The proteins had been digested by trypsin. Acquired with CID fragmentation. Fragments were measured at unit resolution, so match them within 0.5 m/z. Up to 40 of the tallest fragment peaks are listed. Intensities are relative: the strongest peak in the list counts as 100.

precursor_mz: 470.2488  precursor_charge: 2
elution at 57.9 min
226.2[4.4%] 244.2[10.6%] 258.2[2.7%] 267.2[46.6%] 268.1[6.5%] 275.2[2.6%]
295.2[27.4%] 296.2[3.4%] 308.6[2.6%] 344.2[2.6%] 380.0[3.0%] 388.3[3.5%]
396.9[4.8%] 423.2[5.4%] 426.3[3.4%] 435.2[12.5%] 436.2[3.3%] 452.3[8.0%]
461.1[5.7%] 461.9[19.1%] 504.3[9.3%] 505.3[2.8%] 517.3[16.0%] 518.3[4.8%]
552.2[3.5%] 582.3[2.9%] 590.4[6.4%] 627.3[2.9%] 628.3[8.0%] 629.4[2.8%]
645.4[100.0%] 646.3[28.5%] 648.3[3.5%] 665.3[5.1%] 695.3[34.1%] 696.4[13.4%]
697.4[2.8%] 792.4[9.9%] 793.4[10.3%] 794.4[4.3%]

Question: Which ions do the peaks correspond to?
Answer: y2 +QK (275.2); y3 +L (388.3); y4 +E (517.3); y5 +Q (645.4); y6 +F (792.4); b2 +FF (295.2); b3 +Q (423.2); b4 +E (552.2); b5 +L (665.3); b6 +Q (793.4); y2-NH3 (258.2); y5-H2O (627.3); y5-NH3 (628.3); b5-NH3 (648.3); a2 (267.2); y4 isotope (518.3); y5-NH3 isotope (629.4); y5 isotope (646.3); b6 isotope (794.4)

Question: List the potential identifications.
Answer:
1) FFQELQK	99%

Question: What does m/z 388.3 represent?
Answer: Identity of m/z 388.3: y3 - the last 3 residues (LQK), charge 1+.

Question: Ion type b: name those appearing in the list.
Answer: b2, b3, b4, b5 and b6.